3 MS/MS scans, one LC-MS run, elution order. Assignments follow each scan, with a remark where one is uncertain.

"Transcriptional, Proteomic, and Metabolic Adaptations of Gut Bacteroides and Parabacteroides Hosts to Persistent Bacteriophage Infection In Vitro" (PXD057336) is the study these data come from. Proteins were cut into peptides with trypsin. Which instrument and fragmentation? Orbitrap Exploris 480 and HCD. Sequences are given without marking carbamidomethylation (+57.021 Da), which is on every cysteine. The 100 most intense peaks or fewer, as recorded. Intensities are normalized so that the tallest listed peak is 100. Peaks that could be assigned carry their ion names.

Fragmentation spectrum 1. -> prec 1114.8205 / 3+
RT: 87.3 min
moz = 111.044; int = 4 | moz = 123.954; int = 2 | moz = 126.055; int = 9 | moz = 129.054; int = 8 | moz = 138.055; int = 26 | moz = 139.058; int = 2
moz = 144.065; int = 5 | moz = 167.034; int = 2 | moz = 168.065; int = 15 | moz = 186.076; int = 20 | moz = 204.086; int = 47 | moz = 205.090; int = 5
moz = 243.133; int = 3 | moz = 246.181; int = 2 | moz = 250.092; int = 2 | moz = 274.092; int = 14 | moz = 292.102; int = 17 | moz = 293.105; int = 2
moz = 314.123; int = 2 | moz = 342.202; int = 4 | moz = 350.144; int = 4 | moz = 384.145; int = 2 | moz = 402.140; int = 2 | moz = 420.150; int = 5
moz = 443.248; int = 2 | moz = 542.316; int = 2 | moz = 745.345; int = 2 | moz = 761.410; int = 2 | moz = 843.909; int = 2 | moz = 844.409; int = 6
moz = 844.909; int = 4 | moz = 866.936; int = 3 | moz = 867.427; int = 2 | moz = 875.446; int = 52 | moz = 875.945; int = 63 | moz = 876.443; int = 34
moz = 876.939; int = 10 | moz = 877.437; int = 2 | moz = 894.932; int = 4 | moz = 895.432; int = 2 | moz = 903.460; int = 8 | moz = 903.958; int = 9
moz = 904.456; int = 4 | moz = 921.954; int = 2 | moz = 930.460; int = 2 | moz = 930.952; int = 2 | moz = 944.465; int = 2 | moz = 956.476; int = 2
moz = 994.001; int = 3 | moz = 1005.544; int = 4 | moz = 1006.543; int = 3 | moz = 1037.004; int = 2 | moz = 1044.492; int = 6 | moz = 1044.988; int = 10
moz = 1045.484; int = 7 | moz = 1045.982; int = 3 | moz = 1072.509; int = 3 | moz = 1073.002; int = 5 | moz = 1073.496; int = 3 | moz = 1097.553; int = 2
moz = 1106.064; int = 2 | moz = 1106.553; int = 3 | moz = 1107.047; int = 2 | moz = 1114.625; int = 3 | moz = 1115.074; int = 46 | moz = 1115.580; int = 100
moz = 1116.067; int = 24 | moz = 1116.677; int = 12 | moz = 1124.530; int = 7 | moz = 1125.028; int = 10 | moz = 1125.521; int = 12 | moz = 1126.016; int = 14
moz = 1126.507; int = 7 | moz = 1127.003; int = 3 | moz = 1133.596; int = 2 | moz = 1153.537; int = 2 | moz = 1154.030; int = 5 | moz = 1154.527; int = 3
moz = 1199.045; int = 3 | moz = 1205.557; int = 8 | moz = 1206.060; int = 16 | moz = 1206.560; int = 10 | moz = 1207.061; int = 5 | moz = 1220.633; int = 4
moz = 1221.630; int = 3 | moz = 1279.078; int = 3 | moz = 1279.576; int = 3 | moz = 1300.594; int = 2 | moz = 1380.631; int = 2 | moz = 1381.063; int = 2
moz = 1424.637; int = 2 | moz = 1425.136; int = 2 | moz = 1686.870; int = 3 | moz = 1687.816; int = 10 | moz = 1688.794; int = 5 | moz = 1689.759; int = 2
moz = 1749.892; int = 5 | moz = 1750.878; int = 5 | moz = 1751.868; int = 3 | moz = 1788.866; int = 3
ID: no reliable match

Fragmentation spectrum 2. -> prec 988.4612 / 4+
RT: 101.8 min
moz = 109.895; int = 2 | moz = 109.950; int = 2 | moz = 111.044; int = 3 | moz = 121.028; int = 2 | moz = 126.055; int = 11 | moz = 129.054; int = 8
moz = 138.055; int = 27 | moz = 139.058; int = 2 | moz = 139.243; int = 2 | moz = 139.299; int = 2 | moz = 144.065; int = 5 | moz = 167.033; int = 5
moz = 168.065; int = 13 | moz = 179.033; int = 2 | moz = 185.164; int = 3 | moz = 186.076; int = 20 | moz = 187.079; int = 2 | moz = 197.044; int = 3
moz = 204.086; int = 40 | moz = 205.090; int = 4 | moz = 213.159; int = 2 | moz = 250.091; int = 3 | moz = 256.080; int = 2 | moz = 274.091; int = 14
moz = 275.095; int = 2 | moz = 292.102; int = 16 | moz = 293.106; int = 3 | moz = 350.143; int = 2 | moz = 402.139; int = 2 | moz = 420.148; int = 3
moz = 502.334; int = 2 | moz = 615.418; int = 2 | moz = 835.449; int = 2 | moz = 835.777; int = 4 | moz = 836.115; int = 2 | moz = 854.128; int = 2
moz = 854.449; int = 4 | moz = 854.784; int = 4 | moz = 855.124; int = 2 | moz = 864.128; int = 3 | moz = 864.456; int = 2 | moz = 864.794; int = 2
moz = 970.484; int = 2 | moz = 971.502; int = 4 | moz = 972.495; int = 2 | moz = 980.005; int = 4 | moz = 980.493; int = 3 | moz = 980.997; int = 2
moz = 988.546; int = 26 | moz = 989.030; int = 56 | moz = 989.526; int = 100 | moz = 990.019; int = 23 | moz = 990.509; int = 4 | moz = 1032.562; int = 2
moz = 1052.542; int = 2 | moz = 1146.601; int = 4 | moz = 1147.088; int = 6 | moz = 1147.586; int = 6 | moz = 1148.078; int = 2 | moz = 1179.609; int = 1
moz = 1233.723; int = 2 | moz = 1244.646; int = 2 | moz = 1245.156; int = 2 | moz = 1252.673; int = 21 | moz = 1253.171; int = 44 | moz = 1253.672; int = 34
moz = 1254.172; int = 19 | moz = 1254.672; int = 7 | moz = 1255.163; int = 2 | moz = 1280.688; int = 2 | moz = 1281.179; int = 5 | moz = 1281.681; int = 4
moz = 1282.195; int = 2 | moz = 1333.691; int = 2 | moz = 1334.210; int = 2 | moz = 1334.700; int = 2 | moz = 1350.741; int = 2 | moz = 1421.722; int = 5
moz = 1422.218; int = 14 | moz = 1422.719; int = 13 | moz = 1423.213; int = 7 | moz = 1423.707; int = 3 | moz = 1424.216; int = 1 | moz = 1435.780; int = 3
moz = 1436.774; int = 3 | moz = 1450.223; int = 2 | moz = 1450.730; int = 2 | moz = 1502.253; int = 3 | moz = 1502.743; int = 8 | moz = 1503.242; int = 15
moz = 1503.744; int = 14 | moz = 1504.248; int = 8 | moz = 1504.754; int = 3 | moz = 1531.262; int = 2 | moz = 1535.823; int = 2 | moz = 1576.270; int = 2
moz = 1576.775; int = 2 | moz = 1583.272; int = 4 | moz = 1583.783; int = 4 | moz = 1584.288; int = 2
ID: no confident match

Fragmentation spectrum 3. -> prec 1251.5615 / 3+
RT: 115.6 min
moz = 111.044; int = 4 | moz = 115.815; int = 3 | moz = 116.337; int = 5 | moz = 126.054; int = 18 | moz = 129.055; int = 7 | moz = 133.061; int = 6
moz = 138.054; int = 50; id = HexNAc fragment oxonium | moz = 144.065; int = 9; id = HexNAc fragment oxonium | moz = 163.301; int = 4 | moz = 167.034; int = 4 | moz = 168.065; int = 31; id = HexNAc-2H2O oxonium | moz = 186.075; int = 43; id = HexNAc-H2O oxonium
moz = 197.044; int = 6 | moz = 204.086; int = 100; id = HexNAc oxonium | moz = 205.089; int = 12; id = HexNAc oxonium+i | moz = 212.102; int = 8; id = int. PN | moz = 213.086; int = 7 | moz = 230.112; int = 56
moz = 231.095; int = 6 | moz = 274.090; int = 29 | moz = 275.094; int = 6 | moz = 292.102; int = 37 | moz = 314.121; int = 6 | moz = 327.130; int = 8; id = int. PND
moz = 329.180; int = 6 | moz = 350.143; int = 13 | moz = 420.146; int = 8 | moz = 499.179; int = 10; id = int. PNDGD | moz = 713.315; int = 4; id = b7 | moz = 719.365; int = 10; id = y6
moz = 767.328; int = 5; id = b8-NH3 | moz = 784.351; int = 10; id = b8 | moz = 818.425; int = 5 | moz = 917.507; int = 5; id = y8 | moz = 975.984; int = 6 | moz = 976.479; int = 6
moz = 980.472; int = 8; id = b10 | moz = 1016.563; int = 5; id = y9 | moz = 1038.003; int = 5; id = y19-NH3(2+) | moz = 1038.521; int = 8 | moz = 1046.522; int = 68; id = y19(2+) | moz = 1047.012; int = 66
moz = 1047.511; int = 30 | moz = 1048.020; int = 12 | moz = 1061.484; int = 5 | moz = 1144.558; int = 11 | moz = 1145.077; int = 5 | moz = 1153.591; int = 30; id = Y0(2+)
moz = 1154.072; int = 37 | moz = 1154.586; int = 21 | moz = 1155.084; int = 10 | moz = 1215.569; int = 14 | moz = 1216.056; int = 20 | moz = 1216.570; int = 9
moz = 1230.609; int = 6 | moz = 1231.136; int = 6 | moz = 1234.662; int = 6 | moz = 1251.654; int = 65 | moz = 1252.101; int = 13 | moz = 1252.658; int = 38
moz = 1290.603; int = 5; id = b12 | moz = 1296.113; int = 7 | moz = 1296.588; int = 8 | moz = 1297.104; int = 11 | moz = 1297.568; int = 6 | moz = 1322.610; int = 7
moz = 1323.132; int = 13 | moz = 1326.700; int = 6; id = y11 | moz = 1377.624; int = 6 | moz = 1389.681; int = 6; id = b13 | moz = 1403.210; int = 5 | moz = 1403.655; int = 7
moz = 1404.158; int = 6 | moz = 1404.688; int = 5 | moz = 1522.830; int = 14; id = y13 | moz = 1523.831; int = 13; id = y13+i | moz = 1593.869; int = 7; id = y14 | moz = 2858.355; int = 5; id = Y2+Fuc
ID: LTPNDGDAPVYFVVVNDTTLR with an N-glycan of about 1444 Da, composition not settled, taking the precursor as the M+2 isotope peak
Confidence: very likely, 90%